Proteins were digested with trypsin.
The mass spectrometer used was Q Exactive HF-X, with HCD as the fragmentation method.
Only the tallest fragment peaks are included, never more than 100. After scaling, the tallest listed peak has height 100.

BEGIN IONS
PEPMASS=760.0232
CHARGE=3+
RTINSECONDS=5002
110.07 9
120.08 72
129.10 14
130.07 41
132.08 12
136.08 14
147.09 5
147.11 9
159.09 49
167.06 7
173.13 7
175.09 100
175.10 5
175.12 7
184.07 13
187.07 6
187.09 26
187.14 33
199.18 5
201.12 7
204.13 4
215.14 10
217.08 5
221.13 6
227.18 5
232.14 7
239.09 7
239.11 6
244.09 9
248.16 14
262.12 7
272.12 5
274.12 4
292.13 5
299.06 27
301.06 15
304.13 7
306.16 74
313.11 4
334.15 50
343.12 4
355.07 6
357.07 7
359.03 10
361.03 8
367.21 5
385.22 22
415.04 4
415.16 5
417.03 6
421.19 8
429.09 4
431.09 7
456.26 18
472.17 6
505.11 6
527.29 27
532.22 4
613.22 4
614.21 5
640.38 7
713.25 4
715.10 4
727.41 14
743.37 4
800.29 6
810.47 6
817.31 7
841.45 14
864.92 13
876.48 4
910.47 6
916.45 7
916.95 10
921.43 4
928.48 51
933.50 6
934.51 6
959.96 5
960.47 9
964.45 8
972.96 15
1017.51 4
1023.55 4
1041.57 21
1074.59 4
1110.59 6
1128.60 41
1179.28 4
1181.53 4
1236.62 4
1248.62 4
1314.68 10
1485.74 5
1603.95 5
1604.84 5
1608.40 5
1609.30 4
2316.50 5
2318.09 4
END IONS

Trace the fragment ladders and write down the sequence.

Given a precursor m/z of 760.0232 and a charge of 3+, the neutral mass equals 2277.048 Da.

From a start of water plus a proton (19.018), the y ions read from the C-terminal end:
y1 147.11: +128.09 = K
y2 248.16: +101.05 = T
y3 385.22: +137.06 = H
y4 456.26: +71.04 = A
y5 527.29: +71.03 = A
y6 640.38: +113.09 = L/I
y7 727.41: +87.03 = S
y8 841.45: +114.04 = N
y9 928.48: +87.03 = S
y10 1041.57: +113.09 = L/I
y11 1128.60: +87.03 = S
y12 1314.68: +186.08 = W
y14 1485.74: +171.06 = a mass that would fit G + N
Remaining mass between the last y ion and MH+: 792.32 = a gap that this step does not resolve

Take a proton (1.007) as the start and read the b series from the N-terminus:
b2 334.15: +333.14 = a mass that would fit F + W
b3 421.19: +87.04 = S

Between the cleavages of b 421.19 and y 1485.74, by the precursor mass: 372.13 = a gap that this step does not resolve

So far the sequence reads [333.14 Da]S[372.13 Da][171.06 Da]WSLSNSLAAHTK, with masses in place of the unread parts. L is written for L/I.

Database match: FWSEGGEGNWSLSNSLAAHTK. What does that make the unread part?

333.14 Da is FW, whose residues add up to 333.148.
372.13 Da is EGGE, whose residues add up to 372.128.
171.06 Da is GN, whose residues add up to 171.064.
Whole peptide: calculated 2277.045 Da, measured 2277.048.

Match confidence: 99%
Fragment matches: 110.07: H immonium, 120.08: F immonium, 129.10: y1-H2O, 147.11: y1, 159.09: W immonium, 173.13: SL-CO internal, 187.07: EG internal, 201.12: SL internal, 217.08: SE internal, 239.11: HT internal, 244.09: EGG internal, 248.16: y2, 274.12: WS internal, 306.16: a2, 334.15: b2, 367.21: y3-H2O, 385.22: y3, 421.19: b3, 456.26: y4, 527.29: y5, 532.22: b4-H2O, 640.38: y6, 727.41: y7, 743.37: y14^2, 841.45: y8, 864.92: y17^2, 910.47: y9-H2O, 928.48: y9, 964.45: y19-NH3^2, 972.96: y19^2, 1023.55: y10-H2O, 1041.57: y10, 1110.59: y11-H2O, 1128.60: y11, 1314.68: y12, 1485.74: y14